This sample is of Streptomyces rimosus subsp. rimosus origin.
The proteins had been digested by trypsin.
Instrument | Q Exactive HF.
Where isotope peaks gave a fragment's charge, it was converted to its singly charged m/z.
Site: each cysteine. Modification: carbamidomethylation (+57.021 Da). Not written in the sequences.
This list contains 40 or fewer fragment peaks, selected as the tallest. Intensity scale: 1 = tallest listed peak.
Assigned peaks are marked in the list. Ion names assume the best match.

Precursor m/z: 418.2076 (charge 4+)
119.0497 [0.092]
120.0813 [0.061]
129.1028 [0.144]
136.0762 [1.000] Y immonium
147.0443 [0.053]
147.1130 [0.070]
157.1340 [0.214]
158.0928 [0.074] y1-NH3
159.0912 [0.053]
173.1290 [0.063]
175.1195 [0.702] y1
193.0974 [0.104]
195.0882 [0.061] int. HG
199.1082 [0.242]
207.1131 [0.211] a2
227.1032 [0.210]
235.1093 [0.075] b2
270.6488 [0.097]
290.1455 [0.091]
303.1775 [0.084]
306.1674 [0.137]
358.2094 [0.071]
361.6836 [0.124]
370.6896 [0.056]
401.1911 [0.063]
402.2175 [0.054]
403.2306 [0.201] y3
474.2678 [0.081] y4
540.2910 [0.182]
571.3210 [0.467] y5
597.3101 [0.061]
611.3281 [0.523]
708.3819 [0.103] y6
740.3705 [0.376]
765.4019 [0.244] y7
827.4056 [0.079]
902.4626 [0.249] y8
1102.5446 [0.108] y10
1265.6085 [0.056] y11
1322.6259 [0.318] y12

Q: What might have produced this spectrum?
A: YAIGYAEHGHPAVER
Est. probability: 0.99
Other possibilities: nothing close

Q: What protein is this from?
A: Gamma-glutamyltranspeptidase (ggt1, A0ABY3YVH6), residues 133 to 147.

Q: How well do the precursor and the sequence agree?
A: That is an error of +0.3 ppm, since the calculated m/z is 418.2075.

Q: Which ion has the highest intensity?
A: The identity of the m/z 136.0762 peak is Y immonium: the immonium ion of tyrosine.